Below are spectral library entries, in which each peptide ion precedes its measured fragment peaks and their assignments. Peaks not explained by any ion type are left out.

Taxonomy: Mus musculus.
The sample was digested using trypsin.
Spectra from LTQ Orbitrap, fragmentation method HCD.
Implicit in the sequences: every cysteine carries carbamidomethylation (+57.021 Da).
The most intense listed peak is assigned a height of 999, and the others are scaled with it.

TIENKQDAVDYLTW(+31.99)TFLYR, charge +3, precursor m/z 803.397
120.081	237	Imm-F
136.076	999	Imm-Y
159.092	38	Imm-W
175.119	260	y1
187.144	907	a2
197.128	42	b2-H2O
215.139	262	b2
251.103	182	int. DY-CO
279.097	43	int. DY
302.114	57	int. TW(+31.99)-H2O
320.123	60	int. TW(+31.99)
321.156	78	y2-NH3
338.182	230	y2
450.726	77	b8++
451.267	61	y3
586.326	48	b5
598.336	196	y4
699.381	279	y5
917.447	304	y6
1018.498	858	y7
1114.542	255	b10
1131.585	288	y8
1294.644	125	y9
1391.676	57	y10-H2O
1409.679	143	y10
1410.670	147	y10 isotope
Est. probability: 0.90

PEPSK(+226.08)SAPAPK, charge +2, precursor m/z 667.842
129.102	142	y1-H2O
141.102	25	int. AP-CO
147.113	112	y1
169.097	33	int. AP
199.108	624	a2
226.155	184	y2-H2O
227.103	417	b2
227.138	23	y2-NH3
244.165	999	y2
315.202	83	y3
412.255	289	y4
417.694	79	b6-H2O++
424.201	49	int. SK(+226.08)-H2O
442.212	36	int. SK(+226.08)
462.751	27	y7++
483.292	101	y5
506.268	39	y8++
513.248	26	int. K(+226.08)SA
521.254	103	int. PSK(+226.08)-H2O
539.265	114	int. PSK(+226.08)
545.789	35	y9-H2O++
554.794	897	y9++
570.324	176	y6
626.297	88	int. PSK(+226.08)S
697.333	217	int. PSK(+226.08)SA
747.348	34	b5-H2O
765.361	46	b5
794.385	28	int. PSK(+226.08)SAP
834.380	43	b6-H2O
852.393	47	b6
895.435	26	a7
905.418	57	b7-H2O
923.429	121	b7
924.498	53	y7
1011.529	130	y8
1063.523	42	a9
1073.507	41	b9-H2O
1090.576	30	y9-H2O
1091.513	88	b9
1108.581	819	y9
1237.627	57	y10
Est. probability: 0.90